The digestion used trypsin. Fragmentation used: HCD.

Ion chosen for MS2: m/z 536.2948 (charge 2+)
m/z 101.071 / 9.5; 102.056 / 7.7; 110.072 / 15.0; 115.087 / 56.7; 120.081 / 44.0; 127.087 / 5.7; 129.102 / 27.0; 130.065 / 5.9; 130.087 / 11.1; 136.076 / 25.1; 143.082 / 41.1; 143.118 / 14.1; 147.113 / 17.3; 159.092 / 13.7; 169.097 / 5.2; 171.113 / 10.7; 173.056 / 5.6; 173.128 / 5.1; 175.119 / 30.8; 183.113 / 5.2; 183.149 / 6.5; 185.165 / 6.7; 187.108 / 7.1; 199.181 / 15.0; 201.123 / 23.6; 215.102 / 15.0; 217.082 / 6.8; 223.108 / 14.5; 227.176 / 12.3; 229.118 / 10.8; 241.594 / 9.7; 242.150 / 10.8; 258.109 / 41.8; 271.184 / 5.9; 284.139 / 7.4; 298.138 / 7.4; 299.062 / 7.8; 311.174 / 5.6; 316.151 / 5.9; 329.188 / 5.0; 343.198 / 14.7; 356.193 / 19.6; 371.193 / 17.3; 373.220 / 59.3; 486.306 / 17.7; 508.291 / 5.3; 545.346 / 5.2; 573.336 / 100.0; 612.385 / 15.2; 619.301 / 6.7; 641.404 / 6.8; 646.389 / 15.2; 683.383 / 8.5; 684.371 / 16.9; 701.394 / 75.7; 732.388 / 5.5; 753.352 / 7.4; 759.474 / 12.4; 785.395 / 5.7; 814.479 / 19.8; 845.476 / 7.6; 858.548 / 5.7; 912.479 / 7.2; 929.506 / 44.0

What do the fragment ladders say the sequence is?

The precursor has m/z 536.2948 and charge 2+, which gives a neutral mass of 1070.575 Da.

y series, read from the C-terminus, beginning at water plus a proton (19.018):
y1 175.119: +156.101 = R
y3 373.220: +198.101 = possibly P + T
y4 486.306: +113.086 = L/I
y5 573.336: +87.030 = S
y6 701.394: +128.058 = Q
y7 814.479: +113.085 = L/I
y8 929.506: +115.027 = D
From the last y ion to the whole peptide (MH+): 142.08 = a gap consistent with A + A

Stepping through the b ions from the N-terminus, beginning from a proton (1.007):
b? 143.082: +142.075 = a gap consistent with A + A
b? 258.109: +115.027 = D
b? 371.193: +113.084 = L/I

From these steps alone: <gap 142.075>DLQSL<gap 198.101>R. Leu and Ile weigh the same, so both are written L.

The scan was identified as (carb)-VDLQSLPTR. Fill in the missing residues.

142.075 = (carb)-V (calculated 142.074)
198.101 = PT (calculated 198.100)
The peptide's calculated mass is 1070.572 Da.

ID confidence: high
Annotated peaks: {"Imm-Q": 101.071, "a1": 115.087, "b1": 143.082, "int(SL-28)": 173.128, "y1": 175.119, "int(SL-18)": 183.113, "int(SL)": 201.123, "int(DL)": 229.118, "int(LQ)": 242.150, "b2": 258.109, "a3": 343.198, "y3-17": 356.193, "b3": 371.193, "y3": 373.220, "y4": 486.306, "y5": 573.336, "y6-18": 683.383, "y6-17": 684.371, "y6": 701.394, "y7": 814.479, "y8-17": 912.479, "y8": 929.506}